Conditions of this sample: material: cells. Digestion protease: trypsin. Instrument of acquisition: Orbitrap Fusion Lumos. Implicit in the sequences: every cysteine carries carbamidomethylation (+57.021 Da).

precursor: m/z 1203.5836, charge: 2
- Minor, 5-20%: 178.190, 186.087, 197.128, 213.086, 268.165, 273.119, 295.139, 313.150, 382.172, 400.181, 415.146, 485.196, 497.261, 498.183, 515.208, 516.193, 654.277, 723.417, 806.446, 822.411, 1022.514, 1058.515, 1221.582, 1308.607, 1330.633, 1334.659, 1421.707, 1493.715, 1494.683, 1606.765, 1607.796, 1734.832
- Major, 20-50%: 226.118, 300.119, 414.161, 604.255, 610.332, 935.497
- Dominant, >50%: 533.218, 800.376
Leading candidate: GQSPQSSPDLPVHYIPVAPDSNT (confidence 0.90)
PTMs: none; Monoisotopic mass: 2405.1499 Da; Residues the ladder does not order: G1-Q2, P4-H13, Y14-I15, P16-V17, P19-T23
Peak labels:
- 533.218: y5
- 800.376: y8
- 604.255: y6
- 610.332: int PVHYI
- 226.118: int PQ
- 414.161: int PDSN
- 300.119: int SPD
- 213.086: int PD
- 1330.633: b13
- 515.208: y5-H2O
- 313.150: int QSP
- 516.193: y5-NH3
- 186.087: b2
- 654.277: b7-H2O
- 1058.515: y10-H2O
- 400.181: int SPQS
- 273.119: b3
- 268.165: int PVA
- 295.139: int QSP-H2O
- 197.128: int PV